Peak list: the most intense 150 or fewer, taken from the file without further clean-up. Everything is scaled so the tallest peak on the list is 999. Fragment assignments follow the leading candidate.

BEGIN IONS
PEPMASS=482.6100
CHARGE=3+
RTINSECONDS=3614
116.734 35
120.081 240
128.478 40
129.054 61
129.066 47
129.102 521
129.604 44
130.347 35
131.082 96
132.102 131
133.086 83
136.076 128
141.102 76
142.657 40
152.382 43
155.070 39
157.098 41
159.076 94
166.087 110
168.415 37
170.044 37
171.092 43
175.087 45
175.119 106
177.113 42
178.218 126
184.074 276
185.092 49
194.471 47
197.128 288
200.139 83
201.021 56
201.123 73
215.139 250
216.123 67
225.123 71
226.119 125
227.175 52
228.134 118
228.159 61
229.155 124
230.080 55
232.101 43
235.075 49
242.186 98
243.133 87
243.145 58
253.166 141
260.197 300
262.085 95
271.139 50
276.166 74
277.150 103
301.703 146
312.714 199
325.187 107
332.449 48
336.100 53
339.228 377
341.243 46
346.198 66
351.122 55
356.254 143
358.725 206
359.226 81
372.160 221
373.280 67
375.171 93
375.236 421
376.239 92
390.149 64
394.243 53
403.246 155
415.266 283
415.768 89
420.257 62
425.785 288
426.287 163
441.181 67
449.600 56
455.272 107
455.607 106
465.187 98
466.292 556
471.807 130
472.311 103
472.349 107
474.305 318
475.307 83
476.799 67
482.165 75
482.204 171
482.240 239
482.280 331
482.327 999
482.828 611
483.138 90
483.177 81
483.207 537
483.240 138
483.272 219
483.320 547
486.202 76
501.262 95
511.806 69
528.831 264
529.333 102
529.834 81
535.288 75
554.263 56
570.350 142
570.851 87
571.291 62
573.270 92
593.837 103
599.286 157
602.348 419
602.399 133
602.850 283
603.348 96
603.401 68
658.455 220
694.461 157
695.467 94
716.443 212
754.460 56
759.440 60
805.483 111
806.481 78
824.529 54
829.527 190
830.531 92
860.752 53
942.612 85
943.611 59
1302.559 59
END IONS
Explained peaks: y1 at 175.119, a2 at 215.139, b2-H2O at 225.123, b2 at 243.133, y2 at 276.166, y5^2 at 301.703, y6^2 at 358.725, y6^2 13C at 359.226, b3-H2O at 372.160, LM[Oxidation]N internal at 375.171, y3 at 375.236, y3 13C at 376.239, y7^2 at 415.266, y7^2 13C at 415.768, y8^2 at 471.807, y8^2 13C at 472.311, y4 at 474.305, y4 13C at 475.307, b4-H2O at 486.202, y9^2 at 528.831, y9^2 13C at 529.333, y9^2 13C2 at 529.834, y10-CH4SO^2 at 570.350, y10-CH4SO^2 13C at 570.851, y10-NH3^2 at 593.837, b5-H2O at 599.286, y10^2 at 602.348, y5 at 602.399, y10^2 13C at 602.850, y10^2 13C2 at 603.348, y5 13C at 603.401, y6 at 716.443, y7 at 829.527, y7 13C at 830.531, y8 at 942.612, y8 13C at 943.611
ID: ELM[Oxidation]NILNKVVTR, 99%
Modifications: oxidation on M3
Precursor mass error: +0.7 ppm
Share of listed intensity explained: 29%
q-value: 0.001
From protein: Calpain small subunit 1 (CAPNS1, P04632)
Protein positions: 119-130
Protein's organism: Homo sapiens
Observed mass: 1444.808 Da

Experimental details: Material from Homo sapiens was analysed. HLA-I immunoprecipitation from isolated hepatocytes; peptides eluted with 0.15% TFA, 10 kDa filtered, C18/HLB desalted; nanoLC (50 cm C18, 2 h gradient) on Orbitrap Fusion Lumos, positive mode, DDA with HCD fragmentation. The peptides under study were measured in the absence of a protease digestion step. For these measurements the instrument was Orbitrap Fusion Lumos and fragmentation was done by HCD.